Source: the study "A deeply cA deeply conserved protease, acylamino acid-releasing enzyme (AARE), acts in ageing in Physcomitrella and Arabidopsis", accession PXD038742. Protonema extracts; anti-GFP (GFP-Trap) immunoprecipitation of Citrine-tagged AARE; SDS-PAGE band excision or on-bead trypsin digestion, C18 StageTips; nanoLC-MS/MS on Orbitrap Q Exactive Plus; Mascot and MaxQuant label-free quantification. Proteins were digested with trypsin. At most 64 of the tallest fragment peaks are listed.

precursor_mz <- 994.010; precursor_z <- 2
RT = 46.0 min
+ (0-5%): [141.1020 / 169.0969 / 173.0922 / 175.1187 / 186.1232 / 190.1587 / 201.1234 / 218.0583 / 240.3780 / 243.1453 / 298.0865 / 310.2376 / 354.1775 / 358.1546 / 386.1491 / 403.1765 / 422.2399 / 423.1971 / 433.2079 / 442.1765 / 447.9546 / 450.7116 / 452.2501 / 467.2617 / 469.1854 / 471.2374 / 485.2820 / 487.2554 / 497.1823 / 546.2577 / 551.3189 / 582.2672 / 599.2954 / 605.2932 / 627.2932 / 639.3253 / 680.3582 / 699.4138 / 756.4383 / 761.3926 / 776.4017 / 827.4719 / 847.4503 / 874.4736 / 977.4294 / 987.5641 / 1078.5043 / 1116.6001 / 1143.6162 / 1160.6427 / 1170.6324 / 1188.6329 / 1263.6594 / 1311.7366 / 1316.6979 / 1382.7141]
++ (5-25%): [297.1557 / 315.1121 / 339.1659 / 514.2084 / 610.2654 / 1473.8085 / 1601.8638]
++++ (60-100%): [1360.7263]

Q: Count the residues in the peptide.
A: Number of residues: 18.

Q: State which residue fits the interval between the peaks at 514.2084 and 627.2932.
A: Taking the difference yields 113.0848, in agreement with leucine or isoleucine (L/I), residue mass 113.0841.

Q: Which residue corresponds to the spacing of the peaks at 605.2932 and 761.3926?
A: gap=156.0994; residue=arginine (R); residue mass=156.1011

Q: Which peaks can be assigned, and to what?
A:
141.1020,int. PA-CO
169.0969,int. PA
173.0922,y(2)
218.0583,b(2)
297.1557,int. PAQ
315.1121,b(3)
354.1775,int. GPAQ
358.1546,a(4)
386.1491,b(4)
433.2079,int. PFST
485.2820,y(9)-H2O++
487.2554,int. LPFE
497.1823,b(5)-NH3
514.2084,b(5)
599.2954,a(6)
605.2932,y(6)
610.2654,b(6)-NH3
627.2932,b(6)
756.4383,int. PFELLR
761.3926,y(7)
874.4736,y(8)
987.5641,y(9)
1116.6001,y(10)
1263.6594,y(11)
1360.7263,y(12)
1382.7141,b(12)
1473.8085,y(13)
1601.8638,y(14)

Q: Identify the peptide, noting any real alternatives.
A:
* C[Carbamidomethyl]GPAQLPFELLRPFSTPG, confident, 99%